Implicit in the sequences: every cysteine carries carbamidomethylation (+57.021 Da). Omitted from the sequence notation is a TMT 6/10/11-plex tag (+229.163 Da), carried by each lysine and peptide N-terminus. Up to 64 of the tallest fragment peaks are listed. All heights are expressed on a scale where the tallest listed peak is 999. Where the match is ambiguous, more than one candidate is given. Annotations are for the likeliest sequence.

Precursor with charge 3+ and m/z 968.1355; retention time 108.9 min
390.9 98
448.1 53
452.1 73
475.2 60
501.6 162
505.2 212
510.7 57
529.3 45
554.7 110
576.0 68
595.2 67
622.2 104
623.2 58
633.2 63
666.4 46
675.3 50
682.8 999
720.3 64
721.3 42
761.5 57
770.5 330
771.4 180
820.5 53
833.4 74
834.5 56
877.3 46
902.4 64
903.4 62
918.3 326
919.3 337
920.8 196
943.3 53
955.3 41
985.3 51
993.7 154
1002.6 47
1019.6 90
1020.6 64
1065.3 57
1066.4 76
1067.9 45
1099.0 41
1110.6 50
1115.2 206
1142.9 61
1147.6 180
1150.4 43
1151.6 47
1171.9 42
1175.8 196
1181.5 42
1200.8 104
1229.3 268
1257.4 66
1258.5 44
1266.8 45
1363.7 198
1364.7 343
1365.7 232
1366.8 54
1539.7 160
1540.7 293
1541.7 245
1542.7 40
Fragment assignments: 448.1 -> y3 +YEH; 595.2 -> y4 +F; 918.3 -> y7 +PPE; 1065.3 -> y8 +F; 1539.7 -> y12; 770.5 -> y12^2; 720.3 -> b4; 833.4 -> b5 +L; 1019.6 -> b7 +SV; 1150.4 -> b8 +M; 1363.7 -> b10 +NV; 682.8 -> b10^2; 919.3 -> b14^2; 1020.6 -> b7 M+1
Potential peptides:
1. VDYILSVMNVPDFDFPPEFYEH - 99%
Modified residues: only the fixed ones | Elemental formula: C135[13C]4H193N26[15N]O39S | Theoretical neutral mass: 2901.3774 Da | Precursor error: +2.5 ppm | Backbone bonds with an ion: 9 of 21 | Order not shown by the fragments: V1-I4, S6-V7, N9-V10, P11-D14, P16-E18, Y20-H22

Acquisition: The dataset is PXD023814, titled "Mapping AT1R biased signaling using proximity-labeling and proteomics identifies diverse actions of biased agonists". Sample origin: Homo sapiens. Sample details: material: cells (streptavidin-enriched proximity-labeled proteins); genotype: doxycycline-inducible AT1R-APEX overexpression; extract: biotin-streptavidin enrichment; method: TMT multiplexed labeling, Orbitrap. Proteins were subjected to digestion with trypsin. The data were collected using CID fragmentation. Fragment tolerance: 0.5 m/z.